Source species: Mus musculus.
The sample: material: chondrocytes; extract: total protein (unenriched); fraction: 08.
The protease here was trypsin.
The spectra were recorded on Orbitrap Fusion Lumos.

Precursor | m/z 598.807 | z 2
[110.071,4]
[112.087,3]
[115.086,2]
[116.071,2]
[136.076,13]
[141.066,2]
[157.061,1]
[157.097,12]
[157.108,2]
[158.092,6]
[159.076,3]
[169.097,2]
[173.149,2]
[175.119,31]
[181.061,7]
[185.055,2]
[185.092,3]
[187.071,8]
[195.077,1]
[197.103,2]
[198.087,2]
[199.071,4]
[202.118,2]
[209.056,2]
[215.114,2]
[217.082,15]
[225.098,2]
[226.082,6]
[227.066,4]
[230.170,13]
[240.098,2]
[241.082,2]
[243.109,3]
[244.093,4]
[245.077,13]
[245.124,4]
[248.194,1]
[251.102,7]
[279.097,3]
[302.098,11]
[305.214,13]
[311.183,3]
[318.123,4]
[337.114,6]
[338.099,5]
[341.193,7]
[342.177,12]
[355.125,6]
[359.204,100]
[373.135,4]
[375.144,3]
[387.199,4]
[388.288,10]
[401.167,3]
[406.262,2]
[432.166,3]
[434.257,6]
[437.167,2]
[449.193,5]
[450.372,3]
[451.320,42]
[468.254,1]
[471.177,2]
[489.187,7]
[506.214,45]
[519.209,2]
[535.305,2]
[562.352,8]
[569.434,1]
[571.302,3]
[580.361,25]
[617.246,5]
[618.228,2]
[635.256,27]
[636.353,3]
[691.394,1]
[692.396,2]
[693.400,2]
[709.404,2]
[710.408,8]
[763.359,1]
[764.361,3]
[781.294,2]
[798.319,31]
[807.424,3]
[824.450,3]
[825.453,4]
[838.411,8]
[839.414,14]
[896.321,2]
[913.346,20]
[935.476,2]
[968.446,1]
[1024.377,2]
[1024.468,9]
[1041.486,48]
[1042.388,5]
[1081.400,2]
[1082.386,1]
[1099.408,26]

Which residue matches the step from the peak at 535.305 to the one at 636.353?
Measured gap 101.048 versus residue mass 101.048: a match to threonine (T).

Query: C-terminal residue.
Arginine, i.e. R.

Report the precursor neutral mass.
Using (m/z − 1.00728) × 2, the mass is 1195.599 Da.

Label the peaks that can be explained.
112.087 [Imm-R-NH3], 157.108 [y_1-H2O], 158.092 [y_1-NH3], 175.119 [y_1], 245.124 [y_2-NH3], 305.214 [intact tag], 341.193 [y_3-H2O], 342.177 [y_3-NH3], 359.204 [y_3], 401.167 [int(TSDP)], 406.262 [a_1], 434.257 [b_1], 535.305 [b_2], 636.353 [b_3], 763.359 [y_7], 838.411 [b_5]

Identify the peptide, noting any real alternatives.
* (tmtpro)-ETTSDPSR (very high, 99%)

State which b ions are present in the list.
b1, b2, b3 and b5.